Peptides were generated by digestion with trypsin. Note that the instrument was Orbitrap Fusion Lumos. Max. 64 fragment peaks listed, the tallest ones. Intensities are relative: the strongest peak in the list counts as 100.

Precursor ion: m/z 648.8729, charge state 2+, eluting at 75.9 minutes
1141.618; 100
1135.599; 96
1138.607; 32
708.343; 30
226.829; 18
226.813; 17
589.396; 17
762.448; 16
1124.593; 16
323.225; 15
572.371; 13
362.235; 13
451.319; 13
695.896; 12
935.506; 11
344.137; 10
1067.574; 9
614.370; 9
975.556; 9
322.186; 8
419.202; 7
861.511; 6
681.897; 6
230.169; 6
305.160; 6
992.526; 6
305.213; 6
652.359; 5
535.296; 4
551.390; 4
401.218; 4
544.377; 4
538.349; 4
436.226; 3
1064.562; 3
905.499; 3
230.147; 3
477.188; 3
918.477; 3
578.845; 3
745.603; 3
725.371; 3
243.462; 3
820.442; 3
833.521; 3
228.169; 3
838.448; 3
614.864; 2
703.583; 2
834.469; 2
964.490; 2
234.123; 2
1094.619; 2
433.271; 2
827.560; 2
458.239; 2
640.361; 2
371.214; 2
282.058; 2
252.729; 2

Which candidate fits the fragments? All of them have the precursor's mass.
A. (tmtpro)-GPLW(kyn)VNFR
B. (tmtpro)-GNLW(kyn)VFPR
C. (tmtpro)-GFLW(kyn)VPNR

A = (tmtpro)-GPLW(kyn)VNFR.

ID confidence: strong, 90%
Ion assignments: 305.16 (y2-NH3), 305.21 (cleaved tag), 322.19 (y2), 362.24 (b1), 401.22 (int PLW(kyn)), 419.20 (y3-NH3), 436.23 (y3), 535.30 (y4), 544.38 (a3), 572.37 (b3), 640.36 (prec-NH3++), 708.34 (y5-NH3), 725.37 (y5), 762.45 (b4), 833.52 (a5), 838.45 (y6), 861.51 (b5), 918.48 (y7-NH3), 935.51 (y7), 975.56 (b6)